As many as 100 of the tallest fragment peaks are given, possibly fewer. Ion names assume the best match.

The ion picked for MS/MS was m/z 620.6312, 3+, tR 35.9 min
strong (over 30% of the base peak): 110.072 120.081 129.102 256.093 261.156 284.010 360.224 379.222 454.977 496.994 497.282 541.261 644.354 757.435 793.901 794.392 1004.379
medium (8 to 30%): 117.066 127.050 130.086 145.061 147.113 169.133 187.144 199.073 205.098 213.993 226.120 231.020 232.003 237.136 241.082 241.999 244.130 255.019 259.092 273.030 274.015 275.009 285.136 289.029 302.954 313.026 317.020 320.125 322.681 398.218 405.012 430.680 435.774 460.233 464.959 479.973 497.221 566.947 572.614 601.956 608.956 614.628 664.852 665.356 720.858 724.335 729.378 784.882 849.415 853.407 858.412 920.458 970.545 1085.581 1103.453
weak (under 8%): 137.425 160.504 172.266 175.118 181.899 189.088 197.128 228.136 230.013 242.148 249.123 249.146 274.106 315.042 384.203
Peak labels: 147.113 y1 +K | 261.156 y2 +N | 360.224 y3 +V | 497.282 y4 +H | 249.146 y4²⁺ | 644.354 y5 +F | 322.681 y5²⁺ | 757.435 y6 +L | 379.222 y6²⁺ | 970.545 y9 +GGV | 1085.581 y10 +D | 664.852 y12²⁺ +DK | 729.378 y13²⁺ +E | 793.901 y14²⁺ +E | 858.412 y15²⁺ +E | 572.614 y15³⁺ | 145.061 b2 +GS | 274.106 b3 +E | 1004.379 b10 | 1103.453 b11 +V | 129.102 y1-H2O | 130.086 y1-NH3 | 244.130 y2-NH3 | 720.858 y13-NH3²⁺ | 784.882 y14-H2O²⁺ | 849.415 y15-H2O²⁺ | 127.050 b2-H2O | 256.093 b3-H2O | 117.066 a2 | 614.628 parent-H2O³⁺ | 237.136 internal HV | 241.082 internal EE-H2O | 259.092 internal EE | 285.136 internal FH | 384.203 internal FHV | 398.218 internal LFH | 110.072 Imm-H | 120.081 Imm-F
Ranked matches:
#1 GSEEEDKDGGVLFHVNK (99%)
Modified residues: none; Elemental formula: C79H122N22O30; Calculated mass: 1858.8697 Da; Observed mass: 1858.872 Da; Order taken from the database: G1-S2, D6-K7

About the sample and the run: Species: Homo sapiens. Fragmentation technique: HCD.